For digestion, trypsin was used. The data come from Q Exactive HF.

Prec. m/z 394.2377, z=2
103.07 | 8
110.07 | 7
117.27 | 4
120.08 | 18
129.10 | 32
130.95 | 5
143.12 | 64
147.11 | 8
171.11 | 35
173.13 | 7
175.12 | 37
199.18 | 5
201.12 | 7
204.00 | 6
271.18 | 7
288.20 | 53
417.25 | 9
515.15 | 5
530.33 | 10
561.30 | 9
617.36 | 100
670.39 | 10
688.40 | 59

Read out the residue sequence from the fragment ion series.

Taking the precursor at m/z 394.2377 with its charge of 2+, we get a neutral mass of 786.461 Da.

y series, C-terminal end first, starting from the mass of water plus a proton (19.018):
y1 175.12: +156.10 = R
y2 288.20: +113.08 = L/I
y3 417.25: +129.05 = E
y4 530.33: +113.08 = L/I
y5 617.36: +87.03 = S
y6 688.40: +71.04 = A
Intact peptide (MH+) less the final y ion: 99.07 = V

The match is VASLELR (calculated mass 786.460 Da). The steps do not tell L from I, so the letters chosen there are not shown by the ladders.

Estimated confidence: 99%
Peak identities: y1 175.12, y2 288.20, y3 417.25, y4 530.33, y5 617.36, y6 688.40, b2 171.11, y2-NH3 271.18, y6-H2O 670.39, a2 143.12, int. SL-CO 173.13, int. SL 201.12